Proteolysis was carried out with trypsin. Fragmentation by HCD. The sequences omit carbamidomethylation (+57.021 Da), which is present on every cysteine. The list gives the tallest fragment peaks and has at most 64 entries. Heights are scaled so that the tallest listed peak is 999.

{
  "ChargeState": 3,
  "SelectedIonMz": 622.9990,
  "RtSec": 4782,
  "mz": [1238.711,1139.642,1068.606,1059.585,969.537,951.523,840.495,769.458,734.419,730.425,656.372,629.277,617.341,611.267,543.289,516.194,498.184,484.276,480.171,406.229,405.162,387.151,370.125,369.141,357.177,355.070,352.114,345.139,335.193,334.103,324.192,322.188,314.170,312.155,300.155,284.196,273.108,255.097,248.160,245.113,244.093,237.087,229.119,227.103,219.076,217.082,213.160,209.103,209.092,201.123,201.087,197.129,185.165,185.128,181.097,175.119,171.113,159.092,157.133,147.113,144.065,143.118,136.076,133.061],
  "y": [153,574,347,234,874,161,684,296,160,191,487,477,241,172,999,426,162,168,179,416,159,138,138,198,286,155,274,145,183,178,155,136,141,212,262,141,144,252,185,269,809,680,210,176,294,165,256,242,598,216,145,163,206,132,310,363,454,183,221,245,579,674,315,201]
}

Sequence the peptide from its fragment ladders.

Precursor m/z = 622.9990, charge = 3+, neutral mass = 1865.975 Da.

y ions in order from the C-terminus, measured from water plus a proton (19.018):
y1 147.113: +128.095 = K
y2 248.160: +101.047 = T
y3 335.193: +87.033 = S
y4 406.229: +71.036 = A
y5 543.289: +137.060 = H
y6 656.372: +113.083 = L/I
y7 769.458: +113.086 = L/I
y8 840.495: +71.037 = A
y9 969.537: +129.042 = E
y10 1068.606: +99.069 = V
y11 1139.642: +71.036 = A
y12 1238.711: +99.069 = V
Subtract the last y ion from the whole peptide (MH+): 628.27 = residues left unassigned

The b-ion series, read from the N-terminus, with a start of 1.007 (one proton):
b ion 273.108: +272.101 = residues left unassigned
b ion 516.194: +243.086 = tentatively D + Q, or E + N, or G + W, order unknown
b ion 629.277: +113.083 = L/I

That gives [272.101][243.086]LVAVEALLHASTK; these steps do not settle the rest. L = Leu or Ile.

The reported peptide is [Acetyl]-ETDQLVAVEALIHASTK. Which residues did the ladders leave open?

272.101 = [Acetyl]-ET (calculated 272.101)
243.086 = DQ (calculated 243.086)
Total: 1865.973 Da calculated, 1865.975 Da from the precursor.

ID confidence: high
Peak labels: 147.113 is y1, 248.160 is y2, 335.193 is y3, 406.229 is y4, 543.289 is y5, 656.372 is y6, 769.458 is y7, 840.495 is y8, 969.537 is y9, 1068.606 is y10, 1139.642 is y11, 1238.711 is y12, 273.108 is b2, 516.194 is b4, 629.277 is b5, 951.523 is y9-H2O, 255.097 is b2-H2O, 370.125 is b3-H2O, 498.184 is b4-H2O, 611.267 is b5-H2O, 144.065 is a1, 245.113 is a2, 143.118 is internal VA-CO, 157.133 is internal AL-CO, 171.113 is internal VA, 185.128 is internal AL, 185.165 is internal LV-CO, 201.087 is internal EA, 201.123 is internal VE-CO, 209.103 is internal HA, 213.160 is internal LV, 217.082 is internal TD, 229.119 is internal VE, 244.093 is internal DQ, 284.196 is internal LVA, 300.155 is internal AVE, 314.170 is internal EAL, 322.188 is internal IHA, 345.139 is internal TDQ, 357.177 is internal DQL